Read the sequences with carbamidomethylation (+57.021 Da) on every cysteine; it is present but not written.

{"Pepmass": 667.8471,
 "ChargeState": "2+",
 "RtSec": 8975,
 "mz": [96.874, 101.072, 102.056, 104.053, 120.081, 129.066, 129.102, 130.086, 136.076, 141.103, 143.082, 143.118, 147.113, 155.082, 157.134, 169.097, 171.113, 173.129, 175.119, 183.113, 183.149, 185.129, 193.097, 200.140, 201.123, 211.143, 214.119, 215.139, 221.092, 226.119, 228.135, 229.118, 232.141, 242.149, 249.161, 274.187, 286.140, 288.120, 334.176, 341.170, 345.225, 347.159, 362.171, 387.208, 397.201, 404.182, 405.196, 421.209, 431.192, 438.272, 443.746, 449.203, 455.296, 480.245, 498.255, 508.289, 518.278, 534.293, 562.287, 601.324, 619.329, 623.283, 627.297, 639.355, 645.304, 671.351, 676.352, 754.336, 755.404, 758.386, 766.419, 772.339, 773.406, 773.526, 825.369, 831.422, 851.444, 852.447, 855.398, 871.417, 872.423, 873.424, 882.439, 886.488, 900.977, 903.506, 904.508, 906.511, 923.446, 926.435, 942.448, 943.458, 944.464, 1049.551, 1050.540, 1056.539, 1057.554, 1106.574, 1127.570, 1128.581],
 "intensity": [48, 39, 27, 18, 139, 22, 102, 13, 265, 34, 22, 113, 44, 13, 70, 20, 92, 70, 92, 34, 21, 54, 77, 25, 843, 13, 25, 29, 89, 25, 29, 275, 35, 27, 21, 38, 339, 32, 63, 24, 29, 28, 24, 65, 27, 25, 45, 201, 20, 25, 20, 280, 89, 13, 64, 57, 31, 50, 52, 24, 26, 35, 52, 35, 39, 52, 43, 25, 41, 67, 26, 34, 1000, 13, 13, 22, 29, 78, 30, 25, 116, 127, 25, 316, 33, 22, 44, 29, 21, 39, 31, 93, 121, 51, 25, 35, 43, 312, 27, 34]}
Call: DIGYLPGTLEEK (confidence 99%)
Mods: none
Elemental formula: C60H95N13O21
Precursor error: +2.3 ppm
Bond coverage: 9 of 11
Precursor neutral mass: 1333.680 Da
Fragment annotation: E immonium at 102.056; y1-H2O at 129.102; y1-NH3 at 130.086; Y immonium at 136.076; y1 at 147.113; int(PG) at 155.082; int(LP-CO) at 183.149; int(GY-CO) at 193.097; a2 at 201.123; int(LP) at 211.143; int(TL) at 215.139; int(GY) at 221.092; b2 at 229.118; b3 at 286.140; int(IGY) at 334.176; y7^2 at 387.208; y3 at 405.196; a4 at 421.209; b4-H2O at 431.192; y8^2 at 443.746; b4 at 449.203; int(PGTLE) at 498.255; y4 at 518.278; a5 at 534.293; b5 at 562.287; y5-H2O at 601.324; y5 at 619.329; int(PGTLEE) at 627.297; y6 at 676.352; y7 at 773.406; y8 at 886.488; y9 at 1049.551; y10 at 1106.574
Probable second peptide in the scan: AVAQGQCGVALANSYYLGR (3+, m/z 666.67): b2 at 171.113; y1 at 175.119; y2 at 232.141; b3 at 242.149; y3 at 345.225; y4 at 508.289; y5 at 671.351; y6 at 758.386; b8 at 772.339; y7 at 872.423; b10 at 942.448; y8 at 943.458

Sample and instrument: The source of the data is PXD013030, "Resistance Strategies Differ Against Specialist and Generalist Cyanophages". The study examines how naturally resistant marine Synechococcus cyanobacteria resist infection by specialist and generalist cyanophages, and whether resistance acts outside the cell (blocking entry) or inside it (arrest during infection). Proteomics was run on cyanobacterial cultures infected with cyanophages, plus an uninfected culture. Digestion protease: trypsin. Instrument used: Q Exactive. Fragmentation used: HCD.